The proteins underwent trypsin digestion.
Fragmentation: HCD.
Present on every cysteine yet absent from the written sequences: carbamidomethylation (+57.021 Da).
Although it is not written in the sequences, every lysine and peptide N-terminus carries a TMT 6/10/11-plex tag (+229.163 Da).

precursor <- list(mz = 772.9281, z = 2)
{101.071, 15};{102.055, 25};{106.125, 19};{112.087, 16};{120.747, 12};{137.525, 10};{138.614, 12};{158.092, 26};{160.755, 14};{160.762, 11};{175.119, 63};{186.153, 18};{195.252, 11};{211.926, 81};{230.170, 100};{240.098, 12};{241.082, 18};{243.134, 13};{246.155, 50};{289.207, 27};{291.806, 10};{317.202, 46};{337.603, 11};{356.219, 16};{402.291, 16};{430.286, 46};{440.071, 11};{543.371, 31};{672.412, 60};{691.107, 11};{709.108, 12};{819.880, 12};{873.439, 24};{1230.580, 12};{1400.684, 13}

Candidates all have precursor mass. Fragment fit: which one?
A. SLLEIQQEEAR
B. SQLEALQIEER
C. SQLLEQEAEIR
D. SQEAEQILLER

A, sequence SLLEIQQEEAR. Looking at matched b and y ions, we get 7 for A, 2 for B, 2 for C and 2 for D.

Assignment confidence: 0.99
Assigned peaks:
- 101.071: Q immonium
- 102.055: E immonium
- 112.087: R-NH3 immonium
- 158.092: y1-NH3
- 175.119: y1
- 230.170: intact tag
- 243.134: internal-LE
- 246.155: y2
- 289.207: a1
- 317.202: b1
- 356.219: internal-LLE
- 402.291: a2
- 430.286: b2
- 543.371: b3
- 672.412: b4
- 873.439: y7